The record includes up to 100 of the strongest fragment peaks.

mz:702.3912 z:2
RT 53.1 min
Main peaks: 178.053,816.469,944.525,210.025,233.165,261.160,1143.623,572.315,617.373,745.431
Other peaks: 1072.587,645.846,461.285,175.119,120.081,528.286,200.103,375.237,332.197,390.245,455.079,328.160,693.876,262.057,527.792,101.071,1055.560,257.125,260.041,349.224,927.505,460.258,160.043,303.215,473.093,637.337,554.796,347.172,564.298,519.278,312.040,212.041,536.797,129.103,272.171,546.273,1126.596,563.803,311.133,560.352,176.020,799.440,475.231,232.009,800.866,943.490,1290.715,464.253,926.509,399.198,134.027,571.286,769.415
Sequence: IFAQQAQGVASKR [very strong, 99%]
Mods: none; Calculated mass: 1402.7681 Da; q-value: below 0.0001; Source protein: aminomethyltransferase (gcvT2, Q9I140); Location: 278-290; Species: Pseudomonas aeruginosa; Precursor neutral mass: 1402.768 Da; Stretches of unproven order: none
Matched peaks:
y8	816.469
y9	944.525
a2	233.165
b2	261.160
y11	1143.623
y11^2+	572.315
y6	617.373
y7	745.431
y10	1072.587
y12^2+	645.846
y4	461.285
y1	175.119
imm F	120.081
y10-NH3^2+	528.286
internal AQ	200.103
b3	332.197
y3	390.245
internal AQQ	328.160
parent-NH3^2+	693.876
y10-H2O^2+	527.792
imm Q	101.071
y10-NH3	1055.560
internal QQ	257.125
y9-NH3	927.505
b4	460.258
y2	303.215
y12-NH3^2+	637.337
internal FAQ	347.172
y10^2+	536.797
y11-NH3	1126.596
y11-NH3^2+	563.803
y5	560.352
y8-NH3	799.440
internal FAQQ	475.231
b9	943.490
y9-NH3^2+	464.253
y9-H2O	926.509
internal AQQA	399.198
b5-NH3	571.286

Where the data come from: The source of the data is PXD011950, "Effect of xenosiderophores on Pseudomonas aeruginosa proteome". Species: Pseudomonas aeruginosa PAO1. The sample: strain: PAO1; material: cell lysate; medium: iron-starvation medium. enzyme=trypsin. MS used: Q Exactive.